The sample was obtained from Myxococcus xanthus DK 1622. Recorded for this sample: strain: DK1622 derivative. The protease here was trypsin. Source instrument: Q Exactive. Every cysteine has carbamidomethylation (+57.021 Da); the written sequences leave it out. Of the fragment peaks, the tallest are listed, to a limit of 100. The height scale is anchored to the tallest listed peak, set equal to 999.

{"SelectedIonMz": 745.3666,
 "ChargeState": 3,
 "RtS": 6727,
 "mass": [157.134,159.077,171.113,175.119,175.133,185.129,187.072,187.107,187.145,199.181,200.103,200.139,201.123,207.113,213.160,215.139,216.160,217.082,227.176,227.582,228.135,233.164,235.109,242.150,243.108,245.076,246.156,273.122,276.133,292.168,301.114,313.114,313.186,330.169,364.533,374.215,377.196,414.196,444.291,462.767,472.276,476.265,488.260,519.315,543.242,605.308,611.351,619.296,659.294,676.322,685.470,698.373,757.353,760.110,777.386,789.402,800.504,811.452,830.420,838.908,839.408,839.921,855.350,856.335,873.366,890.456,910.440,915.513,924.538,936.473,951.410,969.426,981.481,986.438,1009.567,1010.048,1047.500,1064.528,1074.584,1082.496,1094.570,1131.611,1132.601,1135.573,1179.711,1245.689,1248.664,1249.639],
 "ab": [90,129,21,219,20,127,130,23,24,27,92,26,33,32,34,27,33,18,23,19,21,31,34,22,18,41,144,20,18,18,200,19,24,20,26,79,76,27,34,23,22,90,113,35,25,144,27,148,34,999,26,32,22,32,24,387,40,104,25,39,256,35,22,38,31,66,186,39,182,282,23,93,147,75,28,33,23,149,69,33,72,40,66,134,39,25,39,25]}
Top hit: DANLENDTLLAQFLGMNQAR
Confidence in the match: 0.99
Calculated monoisotopic mass: 2233.0797 Da
Share of listed intensity explained: 62%
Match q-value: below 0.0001
Protein's organism: Myxococcus xanthus
Stretches of unproven order: D1-A2, N6-T8
Interpreted peaks:
y(1)	175.119
y(2)	246.156
y(3)	374.215
y(4)	488.260
y(5)	619.296
y(6)	676.322
y(7)	789.402
y(8)	936.473
y(9)	1064.528
y(10)	1135.573
y(11)	1248.664
b(2)	187.072
b(3)	301.114
b(4)	414.196
b(5)	543.242
b(8)	873.366
b(9)	986.438
y(6)-NH3	659.294
y(9)-NH3	1047.500
b(8)-H2O	855.350
b(8)-NH3	856.335
b(9)-NH3	969.426
b(10)-NH3	1082.496
a(2)	159.077
a(3)	273.122
internal LA-CO	157.134
internal LG	171.113
internal LA	185.129
internal TL-CO	187.145
internal LL-CO	199.181
internal AQ	200.103
internal NL-CO	200.139
internal TL	215.139
internal DT	217.082
internal LL	227.176
internal NL	228.135
internal NQ	243.108
internal QF	276.133
internal LAQ	313.186
internal DTL	330.169